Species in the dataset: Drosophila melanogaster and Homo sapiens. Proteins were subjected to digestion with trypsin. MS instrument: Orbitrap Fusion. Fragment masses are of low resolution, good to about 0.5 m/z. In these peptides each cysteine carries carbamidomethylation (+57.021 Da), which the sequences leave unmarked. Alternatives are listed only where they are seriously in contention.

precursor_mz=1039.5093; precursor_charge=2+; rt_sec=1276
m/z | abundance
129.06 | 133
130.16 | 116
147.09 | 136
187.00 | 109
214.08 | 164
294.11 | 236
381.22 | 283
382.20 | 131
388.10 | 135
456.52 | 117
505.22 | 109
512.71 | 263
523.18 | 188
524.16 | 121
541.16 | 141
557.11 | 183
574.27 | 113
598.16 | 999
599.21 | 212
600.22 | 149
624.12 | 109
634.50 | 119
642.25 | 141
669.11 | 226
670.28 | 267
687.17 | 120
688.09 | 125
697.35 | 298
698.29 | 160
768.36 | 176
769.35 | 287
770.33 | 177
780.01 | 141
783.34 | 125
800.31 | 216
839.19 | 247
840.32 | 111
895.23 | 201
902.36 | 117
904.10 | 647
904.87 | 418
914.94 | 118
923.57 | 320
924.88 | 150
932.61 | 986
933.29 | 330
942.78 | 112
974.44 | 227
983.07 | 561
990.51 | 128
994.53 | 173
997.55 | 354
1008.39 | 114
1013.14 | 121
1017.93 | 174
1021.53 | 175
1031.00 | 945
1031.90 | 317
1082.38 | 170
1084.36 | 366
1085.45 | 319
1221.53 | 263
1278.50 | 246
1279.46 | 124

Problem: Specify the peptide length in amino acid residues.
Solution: Peptide length = 21 residues.

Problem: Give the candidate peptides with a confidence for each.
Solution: ITGPGNFIGHSGTAAVGCSFK
How sure: 0.99

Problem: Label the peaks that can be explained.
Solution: y5 598.16, y19++ 932.61, y18++ 904.10, y20++ 983.07, y11 1084.36, y10 997.55, y11 M+1 1085.45, y6 697.35, y3 381.22, b7-NH3 670.28, y12 1221.53, y8 839.19, y13 1278.50, y2 294.11, b7-H2O 669.11, b8 800.31, y5 M+1 599.21, b6-NH3 or y4-H2O 523.18, y7 768.36, b10 994.53, y6 M+1 698.29, y4 541.16, y1 147.09, y1-H2O 129.06, b8-NH3 783.34, y13 M+1 1279.46, b7 687.17, a2 187.00

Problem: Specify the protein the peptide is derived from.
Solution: FACT complex subunit Ssrp1 (Ssrp, Q05344, Drosophila melanogaster), residues 326 to 346.

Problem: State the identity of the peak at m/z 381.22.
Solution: For m/z 381.22, the assignment is y3: the last 3 residues (SFK), charge 1+.

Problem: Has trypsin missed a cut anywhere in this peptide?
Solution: None.